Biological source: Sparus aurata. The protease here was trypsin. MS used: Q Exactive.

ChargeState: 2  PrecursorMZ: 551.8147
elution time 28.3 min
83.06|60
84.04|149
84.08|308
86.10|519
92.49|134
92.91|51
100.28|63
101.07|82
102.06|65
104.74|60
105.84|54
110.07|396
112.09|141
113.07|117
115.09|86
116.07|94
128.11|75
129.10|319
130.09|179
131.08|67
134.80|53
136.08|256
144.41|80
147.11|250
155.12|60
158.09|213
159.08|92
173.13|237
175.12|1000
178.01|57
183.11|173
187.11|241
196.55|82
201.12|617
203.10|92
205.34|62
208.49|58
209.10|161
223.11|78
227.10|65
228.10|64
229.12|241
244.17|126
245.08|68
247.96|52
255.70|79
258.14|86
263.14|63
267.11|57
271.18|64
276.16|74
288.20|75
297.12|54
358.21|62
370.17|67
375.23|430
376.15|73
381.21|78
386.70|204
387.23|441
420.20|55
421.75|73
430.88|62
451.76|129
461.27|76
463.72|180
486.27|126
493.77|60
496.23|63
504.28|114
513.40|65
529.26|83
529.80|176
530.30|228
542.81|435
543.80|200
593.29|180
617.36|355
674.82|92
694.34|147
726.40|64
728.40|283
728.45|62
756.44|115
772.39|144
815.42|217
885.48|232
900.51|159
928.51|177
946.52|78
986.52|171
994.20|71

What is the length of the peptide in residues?
It has 9 residues.

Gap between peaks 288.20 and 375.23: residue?
The interval measures 87.03 and matches serine (S), residue mass 87.03.

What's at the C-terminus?
Arginine, written R.

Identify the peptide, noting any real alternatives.
VTERLESLR
Posterior probability: 0.99
Other contenders: nothing close

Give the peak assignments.
175.12: y1+ | 288.20: y2+ | 375.23: y3+ | 504.28: y4+ | 617.36: y5+ | 387.23: y6++ | 451.76: y7++ | 201.12: b2+ | 486.27: b4+ | 728.40: b6+ | 815.42: b7+ | 928.51: b8+ | 158.09: y1-NH3+ | 271.18: y2-NH3+ | 358.21: y3-NH3+ | 756.44: y6-NH3+ | 885.48: y7-NH3+ | 986.52: y8-NH3+ | 493.77: y8-NH3++ | 183.11: b2-H2O+ | 173.13: a2+ | 900.51: a8+ | 542.81: parent-H2O++ | 84.04: E-H2O immonium | 86.10: L/I immonium | 102.06: E immonium | 112.09: R-NH3 immonium

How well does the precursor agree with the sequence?
Expected m/z 551.8144; deviation +0.6 ppm.

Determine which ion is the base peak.
That's y1+ at m/z 175.12, in other words the last residue (R), charge 1+.

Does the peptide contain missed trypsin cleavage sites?
Cleavage was missed after R4, for a total of 1.